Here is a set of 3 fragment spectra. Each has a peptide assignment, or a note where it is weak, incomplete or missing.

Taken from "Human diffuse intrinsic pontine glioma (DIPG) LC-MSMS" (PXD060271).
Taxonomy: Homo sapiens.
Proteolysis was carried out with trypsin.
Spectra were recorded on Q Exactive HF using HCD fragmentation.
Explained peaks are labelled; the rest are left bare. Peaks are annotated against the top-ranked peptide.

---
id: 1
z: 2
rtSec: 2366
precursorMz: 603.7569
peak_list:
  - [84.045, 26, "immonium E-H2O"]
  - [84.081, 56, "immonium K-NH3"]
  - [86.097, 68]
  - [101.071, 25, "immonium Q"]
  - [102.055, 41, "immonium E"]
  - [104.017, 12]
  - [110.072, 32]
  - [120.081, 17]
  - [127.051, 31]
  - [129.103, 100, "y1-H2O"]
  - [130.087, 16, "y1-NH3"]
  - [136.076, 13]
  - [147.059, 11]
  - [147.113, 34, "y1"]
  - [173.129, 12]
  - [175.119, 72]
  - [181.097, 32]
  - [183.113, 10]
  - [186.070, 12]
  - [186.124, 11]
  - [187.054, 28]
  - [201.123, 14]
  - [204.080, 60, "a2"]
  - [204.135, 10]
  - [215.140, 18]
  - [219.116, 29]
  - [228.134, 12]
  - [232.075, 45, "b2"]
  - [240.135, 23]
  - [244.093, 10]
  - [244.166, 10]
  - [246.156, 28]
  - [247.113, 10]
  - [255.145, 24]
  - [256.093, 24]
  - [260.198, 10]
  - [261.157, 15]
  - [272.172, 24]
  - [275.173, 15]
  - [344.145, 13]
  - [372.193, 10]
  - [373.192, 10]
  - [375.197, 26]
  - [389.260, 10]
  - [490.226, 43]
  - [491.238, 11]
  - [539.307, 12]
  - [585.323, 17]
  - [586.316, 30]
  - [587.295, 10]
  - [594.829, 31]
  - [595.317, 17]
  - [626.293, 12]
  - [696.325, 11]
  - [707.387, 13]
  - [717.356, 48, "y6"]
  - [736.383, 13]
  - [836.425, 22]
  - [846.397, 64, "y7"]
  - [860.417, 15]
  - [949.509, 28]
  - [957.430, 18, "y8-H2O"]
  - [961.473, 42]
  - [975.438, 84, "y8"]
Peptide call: C(cam)AEENNQVDK
Reliability: 80%
Alternatives: something else (20%)

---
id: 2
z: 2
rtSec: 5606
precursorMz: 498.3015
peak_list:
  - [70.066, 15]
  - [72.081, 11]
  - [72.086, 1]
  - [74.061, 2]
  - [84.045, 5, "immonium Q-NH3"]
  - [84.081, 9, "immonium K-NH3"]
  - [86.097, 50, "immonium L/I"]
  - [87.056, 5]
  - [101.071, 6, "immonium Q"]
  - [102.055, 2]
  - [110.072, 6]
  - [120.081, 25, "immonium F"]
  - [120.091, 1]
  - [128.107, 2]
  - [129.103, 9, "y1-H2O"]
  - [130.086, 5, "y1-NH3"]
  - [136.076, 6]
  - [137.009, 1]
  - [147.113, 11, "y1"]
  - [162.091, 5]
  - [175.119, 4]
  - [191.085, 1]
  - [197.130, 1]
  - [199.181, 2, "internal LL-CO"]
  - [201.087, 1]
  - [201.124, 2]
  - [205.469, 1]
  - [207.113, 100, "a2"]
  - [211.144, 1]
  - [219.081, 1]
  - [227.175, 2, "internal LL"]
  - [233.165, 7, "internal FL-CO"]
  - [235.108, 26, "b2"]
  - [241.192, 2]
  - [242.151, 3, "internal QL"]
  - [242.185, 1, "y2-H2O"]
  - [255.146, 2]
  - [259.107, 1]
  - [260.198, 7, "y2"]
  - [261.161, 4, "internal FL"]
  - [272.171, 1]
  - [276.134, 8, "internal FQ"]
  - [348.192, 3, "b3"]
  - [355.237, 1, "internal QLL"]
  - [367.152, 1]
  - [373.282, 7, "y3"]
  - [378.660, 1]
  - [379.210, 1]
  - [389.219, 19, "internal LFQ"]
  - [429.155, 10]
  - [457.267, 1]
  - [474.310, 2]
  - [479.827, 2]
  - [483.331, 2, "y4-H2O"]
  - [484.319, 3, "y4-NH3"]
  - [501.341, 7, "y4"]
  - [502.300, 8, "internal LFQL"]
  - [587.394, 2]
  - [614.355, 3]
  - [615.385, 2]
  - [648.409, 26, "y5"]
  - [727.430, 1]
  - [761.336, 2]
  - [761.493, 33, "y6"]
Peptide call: SFLFQLLK
Reliability: 90%
Alternatives: none close
Share of listed intensity explained: 79%
Cleavages seen: 6 of 7
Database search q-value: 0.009
Protein: Cyclin-dependent kinase 5 (CDK5, Q00535)
Order taken from the database: S1-F2

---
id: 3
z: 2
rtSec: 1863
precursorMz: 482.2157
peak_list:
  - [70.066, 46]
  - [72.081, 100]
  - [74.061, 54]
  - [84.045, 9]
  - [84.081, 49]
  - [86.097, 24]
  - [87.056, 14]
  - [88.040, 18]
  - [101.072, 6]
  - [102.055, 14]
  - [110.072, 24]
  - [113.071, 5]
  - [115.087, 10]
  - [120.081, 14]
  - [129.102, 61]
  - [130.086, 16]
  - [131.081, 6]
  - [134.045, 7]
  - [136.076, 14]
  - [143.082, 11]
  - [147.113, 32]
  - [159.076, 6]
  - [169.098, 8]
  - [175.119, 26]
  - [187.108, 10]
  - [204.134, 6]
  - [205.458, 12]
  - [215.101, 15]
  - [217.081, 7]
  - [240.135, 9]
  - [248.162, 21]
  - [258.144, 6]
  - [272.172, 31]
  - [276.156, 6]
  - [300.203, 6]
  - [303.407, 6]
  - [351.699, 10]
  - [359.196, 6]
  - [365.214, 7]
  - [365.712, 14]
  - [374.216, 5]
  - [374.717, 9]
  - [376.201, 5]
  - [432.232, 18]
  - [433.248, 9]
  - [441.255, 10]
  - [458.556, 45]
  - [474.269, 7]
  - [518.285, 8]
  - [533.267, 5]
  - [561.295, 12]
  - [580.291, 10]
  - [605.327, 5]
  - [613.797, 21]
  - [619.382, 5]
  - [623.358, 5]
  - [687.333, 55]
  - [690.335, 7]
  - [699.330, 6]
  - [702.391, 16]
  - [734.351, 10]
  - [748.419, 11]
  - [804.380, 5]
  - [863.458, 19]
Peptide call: unidentified